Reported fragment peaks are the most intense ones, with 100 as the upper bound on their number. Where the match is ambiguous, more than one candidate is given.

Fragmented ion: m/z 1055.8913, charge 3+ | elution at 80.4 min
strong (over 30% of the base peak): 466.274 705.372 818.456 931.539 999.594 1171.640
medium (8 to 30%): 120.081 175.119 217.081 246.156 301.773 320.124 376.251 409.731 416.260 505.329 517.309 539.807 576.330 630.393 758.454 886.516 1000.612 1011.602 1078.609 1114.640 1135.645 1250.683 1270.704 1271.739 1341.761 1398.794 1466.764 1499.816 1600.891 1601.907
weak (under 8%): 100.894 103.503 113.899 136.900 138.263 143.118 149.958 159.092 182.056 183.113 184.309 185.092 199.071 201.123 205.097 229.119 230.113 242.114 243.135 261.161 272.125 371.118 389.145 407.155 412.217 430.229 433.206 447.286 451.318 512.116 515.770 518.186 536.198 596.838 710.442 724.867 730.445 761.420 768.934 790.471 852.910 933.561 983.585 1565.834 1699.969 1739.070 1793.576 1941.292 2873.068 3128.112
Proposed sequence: (+304.21)-AAEEIIFGDSEVTTGAVGDLQQITGLAR
ID confidence: 0.99
Other contenders: none
Chemical formula: C131[13C]7H226N34[15N]2O48 | Error: -0.2 ppm | Bonds covered: 19 of 27 | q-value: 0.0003 | Neutral mass: 3164.652 Da
Peaks accounted for: [(120.08, "Imm-F"), (175.12, "y_1"), (183.11, "internal-VT-H2O"), (199.07, "internal-SE-H2O"), (201.12, "internal-VT"), (205.10, "internal-FG"), (217.08, "internal-SE"), (229.12, "internal-EV"), (230.11, "internal-TGA"), (243.14, "internal-EI"), (246.16, "y_2"), (261.16, "internal-IF"), (272.13, "internal-VGD"), (320.12, "internal-FGD"), (376.25, "b_1"), (407.16, "internal-FGDS"), (416.26, "y_4"), (433.21, "internal-IFGD"), (447.29, "b_2"), (517.31, "y_5"), (576.33, "b_3"), (630.39, "y_6"), (705.37, "b_4"), (758.45, "y_7"), (818.46, "b_5"), (886.52, "y_8"), (931.54, "b_6"), (999.59, "y_9"), (1078.61, "b_7"), (1171.64, "y_11"), (1270.70, "y_12"), (1341.76, "y_13"), (1499.82, "y_15")]

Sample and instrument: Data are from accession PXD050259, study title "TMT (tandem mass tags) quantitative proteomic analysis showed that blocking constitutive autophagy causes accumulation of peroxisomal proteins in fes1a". The sample originates from Arabidopsis thaliana. Sample details: material: seedlings; medium: MS solid medium. The proteins underwent trypsin digestion. Instrument: Q Exactive HF (fragmentation by HCD).